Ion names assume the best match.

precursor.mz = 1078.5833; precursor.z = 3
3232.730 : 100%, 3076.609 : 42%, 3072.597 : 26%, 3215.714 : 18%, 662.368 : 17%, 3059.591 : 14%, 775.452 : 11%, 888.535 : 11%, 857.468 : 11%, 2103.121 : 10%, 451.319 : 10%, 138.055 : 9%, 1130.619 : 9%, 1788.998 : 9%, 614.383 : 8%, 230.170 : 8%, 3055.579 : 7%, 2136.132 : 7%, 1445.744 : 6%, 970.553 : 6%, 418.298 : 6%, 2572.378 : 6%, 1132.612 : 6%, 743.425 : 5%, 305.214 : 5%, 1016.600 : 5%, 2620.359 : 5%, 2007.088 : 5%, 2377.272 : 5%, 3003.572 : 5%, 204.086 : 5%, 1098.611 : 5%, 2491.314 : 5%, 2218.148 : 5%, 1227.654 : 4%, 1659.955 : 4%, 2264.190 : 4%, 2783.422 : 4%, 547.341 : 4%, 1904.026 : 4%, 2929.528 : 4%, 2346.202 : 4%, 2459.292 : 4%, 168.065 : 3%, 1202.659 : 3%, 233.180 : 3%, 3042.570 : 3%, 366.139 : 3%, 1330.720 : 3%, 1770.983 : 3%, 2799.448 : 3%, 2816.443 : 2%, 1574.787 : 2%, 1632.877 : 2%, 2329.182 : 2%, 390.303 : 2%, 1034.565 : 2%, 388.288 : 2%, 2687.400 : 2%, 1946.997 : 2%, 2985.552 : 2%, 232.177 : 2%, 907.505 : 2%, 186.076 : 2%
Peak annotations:
intact tag 305.214
a1+ 390.303
b1+ 418.298
y1+ 451.319
b2+ 547.341
y2+ 614.383
b3+ 662.368
y3+ 743.425
b4+ 775.452
y4+ 857.468
b5+ 888.535
y5+ 970.553
b6+ 1016.600
y6+ 1098.611
b8+ 1202.659
y7+ 1227.654
b9+ 1330.720
b10+ 1445.744
b11+ 1574.787
y8+ 1659.955
y9-H2O+ 1770.983
y9+ 1788.998
y10+ 1904.026
b12+ 2007.088
y12+ 2103.121
b13+ 2136.132
y13+ 2218.148
b14+ 2264.190
y14-NH3+ 2329.182
y14+ 2346.202
b15+ 2377.272
y15+ 2459.292
b16+ 2491.314
y16+ 2572.378
b17+ 2620.359
y17+ 2687.400
b18+ 2783.422
y18+ 2816.443
Putative peptide: [TMTpro]-LEDLLQDAQDEK[TMTpro]EQLNEYK[TMTpro]
ID confidence: 99%
Modifications: a TMTpro tag on the N-terminus, a TMTpro tag on K12 and a TMTpro tag on K19; Chemical formula: C123[13C]21H232N28[15N]6O48; Monoisotopic mass: 3232.7285 Da; Error: -0.1 ppm; Observed mass: 3232.728 Da; Residues the ladder does not order: none

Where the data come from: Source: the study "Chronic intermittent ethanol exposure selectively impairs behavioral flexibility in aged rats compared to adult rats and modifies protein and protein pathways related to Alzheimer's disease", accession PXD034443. Sample source (organism): Rattus norvegicus. Peptides were generated by digestion with trypsin. Measured on Q Exactive HF.